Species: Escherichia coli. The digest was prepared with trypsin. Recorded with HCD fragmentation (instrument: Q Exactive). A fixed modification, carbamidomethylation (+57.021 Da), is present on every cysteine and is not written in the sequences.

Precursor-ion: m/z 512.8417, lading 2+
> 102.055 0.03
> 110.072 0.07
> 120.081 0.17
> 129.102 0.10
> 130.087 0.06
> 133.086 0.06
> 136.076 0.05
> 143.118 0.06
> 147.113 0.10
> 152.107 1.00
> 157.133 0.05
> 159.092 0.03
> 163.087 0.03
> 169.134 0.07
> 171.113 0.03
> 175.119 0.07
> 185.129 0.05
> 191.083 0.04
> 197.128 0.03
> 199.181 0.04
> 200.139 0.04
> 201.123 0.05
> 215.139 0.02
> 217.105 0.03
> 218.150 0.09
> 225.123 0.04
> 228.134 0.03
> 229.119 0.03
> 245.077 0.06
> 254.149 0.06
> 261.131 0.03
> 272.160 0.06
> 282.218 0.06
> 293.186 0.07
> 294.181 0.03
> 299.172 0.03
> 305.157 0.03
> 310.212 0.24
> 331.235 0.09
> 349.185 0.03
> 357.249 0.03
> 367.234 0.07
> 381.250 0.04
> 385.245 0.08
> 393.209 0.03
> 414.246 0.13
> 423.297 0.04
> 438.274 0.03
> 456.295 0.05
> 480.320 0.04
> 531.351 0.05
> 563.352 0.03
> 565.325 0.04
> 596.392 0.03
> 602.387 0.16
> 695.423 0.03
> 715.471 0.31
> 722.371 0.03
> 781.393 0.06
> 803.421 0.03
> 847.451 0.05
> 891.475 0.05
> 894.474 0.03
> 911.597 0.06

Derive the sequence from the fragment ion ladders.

The 2+ precursor at m/z 512.8417 corresponds to a neutral mass of 1023.669 Da.

From a start of water plus a proton (19.018), the y ions read from the C-terminal end:
y1 147.113: +128.095 = K
y2 218.150: +71.037 = A
y3 331.235: +113.085 = L/I
y5 531.351: +200.116 = a gap that may be L/I + S, or T + V (this step gives no order)
y6 602.387: +71.036 = A
y7 715.471: +113.084 = L/I
y? 911.597: +196.126 = a gap that may be P + V (this step gives no order)
From the last y ion up to MH+: 113.08 = L/I

b ions read from the N-terminal end; the starting point is a proton (1.007):
b? 310.212: +309.205 = a gap that this step does not resolve
b? 423.297: +113.085 = L/I

Together the steps give L{196.126}LA{200.116}LAK, with each open stretch written as its mass. Read L as L or I.

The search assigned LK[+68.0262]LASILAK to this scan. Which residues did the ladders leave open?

K[+68.0262] accounts for the 196.126 gap (calc. 196.121).
SI accounts for the 200.116 gap (calc. 200.116).
Total: 1023.669 Da calculated, 1023.669 Da from the precursor.

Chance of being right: 0.99
Peak assignments: y1-H2O 129.102; y1-NH3 130.087; y1 147.113; y2-H2O 200.139; y2-NH3 201.123; y2 218.150; LAS-H2O internal 254.149; LAS internal 272.160; a2 282.218; b2-NH3 293.186; b2 310.212; y3 331.235; K[+68.0262]LA internal 381.250; LASI internal 385.245; b3 423.297; y5 531.351; b5-H2O 563.352; y6 602.387; y7 715.471; y8 911.597